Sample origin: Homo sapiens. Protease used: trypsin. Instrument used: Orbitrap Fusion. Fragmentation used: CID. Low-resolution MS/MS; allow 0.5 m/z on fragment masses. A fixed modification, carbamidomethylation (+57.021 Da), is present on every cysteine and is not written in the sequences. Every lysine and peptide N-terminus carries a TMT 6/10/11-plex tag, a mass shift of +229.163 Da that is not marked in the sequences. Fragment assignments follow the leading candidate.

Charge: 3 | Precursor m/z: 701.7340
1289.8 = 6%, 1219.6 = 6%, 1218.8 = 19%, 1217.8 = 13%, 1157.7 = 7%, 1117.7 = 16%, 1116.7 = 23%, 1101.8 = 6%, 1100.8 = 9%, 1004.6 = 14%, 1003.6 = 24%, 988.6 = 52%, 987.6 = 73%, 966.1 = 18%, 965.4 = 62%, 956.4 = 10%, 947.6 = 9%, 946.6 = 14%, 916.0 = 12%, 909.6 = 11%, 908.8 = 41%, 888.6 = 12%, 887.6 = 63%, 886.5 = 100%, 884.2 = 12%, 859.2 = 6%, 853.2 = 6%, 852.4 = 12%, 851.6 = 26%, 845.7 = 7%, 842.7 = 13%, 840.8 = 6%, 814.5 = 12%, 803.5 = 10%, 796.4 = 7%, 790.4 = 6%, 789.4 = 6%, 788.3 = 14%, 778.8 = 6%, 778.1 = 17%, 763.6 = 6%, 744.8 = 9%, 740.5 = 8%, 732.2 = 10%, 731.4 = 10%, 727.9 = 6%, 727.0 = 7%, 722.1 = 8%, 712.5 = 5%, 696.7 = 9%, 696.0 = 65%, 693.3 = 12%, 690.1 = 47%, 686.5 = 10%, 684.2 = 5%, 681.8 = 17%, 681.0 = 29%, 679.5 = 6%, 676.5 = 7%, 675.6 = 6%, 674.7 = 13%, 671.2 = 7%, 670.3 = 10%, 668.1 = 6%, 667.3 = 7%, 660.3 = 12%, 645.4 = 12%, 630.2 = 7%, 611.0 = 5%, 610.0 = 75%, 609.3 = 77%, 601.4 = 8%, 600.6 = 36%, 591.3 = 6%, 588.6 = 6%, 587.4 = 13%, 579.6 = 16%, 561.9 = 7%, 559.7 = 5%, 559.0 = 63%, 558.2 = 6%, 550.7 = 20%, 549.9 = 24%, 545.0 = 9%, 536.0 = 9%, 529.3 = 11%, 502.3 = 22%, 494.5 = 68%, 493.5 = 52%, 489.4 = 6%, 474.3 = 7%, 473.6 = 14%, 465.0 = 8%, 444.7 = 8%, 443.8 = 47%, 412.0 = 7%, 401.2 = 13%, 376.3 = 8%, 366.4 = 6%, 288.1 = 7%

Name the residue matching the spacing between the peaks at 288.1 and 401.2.
The spacing of 113.1 matches leucine or isoleucine (L/I), whose residue mass is 113.1.

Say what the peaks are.
288.1 → y2
401.2 → y3
529.3 → y4
886.5 → y7
443.8 → y7 2+
987.6 → y8
494.5 → y8 2+
1100.8 → y9
1157.7 → y10
579.6 → y10 2+
630.2 → y11 2+
660.3 → b4
845.7 → b7
946.6 → b8
1003.6 → b9
502.3 → b9 2+
1116.7 → b10
559.0 → b10 2+
1217.8 → b11
609.3 → b11 2+
908.8 → b16 2+
965.4 → b17 2+
493.5 → b9-H2O 2+
549.9 → b10-H2O 2+
600.6 → b11-H2O 2+
731.4 → b5 or b13 2+
788.3 → b14 2+ or b6
696.0 → p-H2O 3+
887.6 → y7 isotope
947.6 → b8 isotope
988.6 → y8 isotope
1004.6 → b9 isotope
1101.8 → y9 isotope
1117.7 → b10 isotope

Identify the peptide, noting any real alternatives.
LGM[Oxidation]IAGGTGITPM[Oxidation]LQLIR
ID confidence: very strong, 99%

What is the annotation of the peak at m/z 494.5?
That peak, m/z 494.5, is y8 2+: the last 8 residues (TPMLQLIR), charge 2+.

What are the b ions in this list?
b4, b7, b8, b9, b10, b11, b16 and b17.